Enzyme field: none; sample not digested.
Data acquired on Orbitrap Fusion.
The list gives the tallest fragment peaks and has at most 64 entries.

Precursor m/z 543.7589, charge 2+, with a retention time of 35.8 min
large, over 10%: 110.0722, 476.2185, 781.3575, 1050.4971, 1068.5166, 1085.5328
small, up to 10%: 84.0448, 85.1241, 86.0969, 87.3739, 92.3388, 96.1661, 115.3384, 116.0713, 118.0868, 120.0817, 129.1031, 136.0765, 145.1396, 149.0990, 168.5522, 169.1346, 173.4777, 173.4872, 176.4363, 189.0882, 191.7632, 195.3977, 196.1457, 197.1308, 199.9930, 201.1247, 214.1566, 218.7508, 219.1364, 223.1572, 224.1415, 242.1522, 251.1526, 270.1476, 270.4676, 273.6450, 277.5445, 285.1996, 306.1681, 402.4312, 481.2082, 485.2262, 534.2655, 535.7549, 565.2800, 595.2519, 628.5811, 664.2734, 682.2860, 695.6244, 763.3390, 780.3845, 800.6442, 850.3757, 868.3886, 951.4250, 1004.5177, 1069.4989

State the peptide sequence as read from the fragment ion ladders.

The precursor sits at m/z 543.7589 with charge 2+, so the neutral mass is 1085.503 Da.

y-ion ladder, read starting at the C-terminus, from H2O plus a proton (19.018):
y1 118.0868: +99.0690 = V
y2 219.1364: +101.0496 = T
y3 306.1681: +87.0317 = S
From: last y ion; to: whole peptide (MH+); difference: 780.34 = an open gap

Reading the b ions from the N-terminus, with a proton (1.007) as the start:
b2 251.1526: +250.1453 = a mass that would fit H + L/I
b4 481.2082: +230.0556 = tentatively D + D
b5 595.2519: +114.0437 = N
b6 682.2860: +87.0341 = S
b7 781.3575: +99.0715 = V
b8 868.3886: +87.0311 = S
MH+ minus water minus the last b ion: 200.11 = a mass that would fit L/I + S, or T + V

Sequence with mass gaps: [250.1453][230.0556]NSVSTV.

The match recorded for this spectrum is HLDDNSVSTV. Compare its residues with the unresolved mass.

The gap of 250.1453 is HL, calculated 250.143.
The gap of 230.0556 is DD, calculated 230.054.
Peptide mass: 1085.499 Da (calculated).

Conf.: confident
Peak labels: immonium L/I at 86.0969, immonium H at 110.0722, y1+ at 118.0868, y2-H2O+ at 201.1247, y2+ at 219.1364, a2+ at 223.1572, b2+ at 251.1526, y3+ at 306.1681, b9-H2O++ at 476.2185, b4+ at 481.2082, b9++ at 485.2262, b5+ at 595.2519, b6-H2O+ at 664.2734, b6+ at 682.2860, b7-H2O+ at 763.3390, b7+ at 781.3575, b8-H2O+ at 850.3757, b8+ at 868.3886, b9-H2O+ at 951.4250